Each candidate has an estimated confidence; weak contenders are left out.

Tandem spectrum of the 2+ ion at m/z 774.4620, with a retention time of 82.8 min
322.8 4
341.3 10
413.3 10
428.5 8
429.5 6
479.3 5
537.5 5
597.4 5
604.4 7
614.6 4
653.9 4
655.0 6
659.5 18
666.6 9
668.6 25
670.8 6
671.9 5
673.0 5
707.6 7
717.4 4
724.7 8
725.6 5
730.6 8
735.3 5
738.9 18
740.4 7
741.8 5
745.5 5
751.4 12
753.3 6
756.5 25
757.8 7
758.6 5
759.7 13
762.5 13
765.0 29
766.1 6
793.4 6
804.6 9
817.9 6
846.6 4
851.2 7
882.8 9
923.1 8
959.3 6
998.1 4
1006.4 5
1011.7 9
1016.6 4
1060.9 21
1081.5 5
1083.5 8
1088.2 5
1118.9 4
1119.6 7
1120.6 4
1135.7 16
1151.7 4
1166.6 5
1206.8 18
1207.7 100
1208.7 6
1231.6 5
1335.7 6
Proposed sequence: VLQPVEGEVAILFK[Label:13C(6)] (firm, 99%)
Modifications: a heavy SILAC label on K14; Elemental formula: C67[13C]6H120N16O20; Share of listed intensity explained: 36%; Backbone bonds with an ion: 6 of 13; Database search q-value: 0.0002; Protein match: CD166 antigen (Alcam, Q61490); Position in protein: 176-189; Organism: Mus musculus; Measured neutral mass: 1546.909 Da
Marked peaks: 341.3 -> b3, 413.3 -> y3, 537.5 -> b5, 597.4 -> y5, 659.5 -> y12-H2O²⁺, 666.6 -> b6, 668.6 -> y12²⁺, 882.8 -> y8, 1011.7 -> y9, 1135.7 -> b11, 1207.7 -> y11, 1208.7 -> y11 M+1

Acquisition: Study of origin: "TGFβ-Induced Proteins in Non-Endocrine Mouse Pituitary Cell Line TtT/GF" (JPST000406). Source organism: Mus musculus. Recorded for this sample: strain: TtT/GF; material: cultured cells; silac mix: vehicle (light) and TGFβ (heavy); fraction: fraction 4. Enzymatic digestion was performed using trypsin. Source instrument: LTQ Orbitrap. MS2 resolution: low (0.5 m/z tolerance).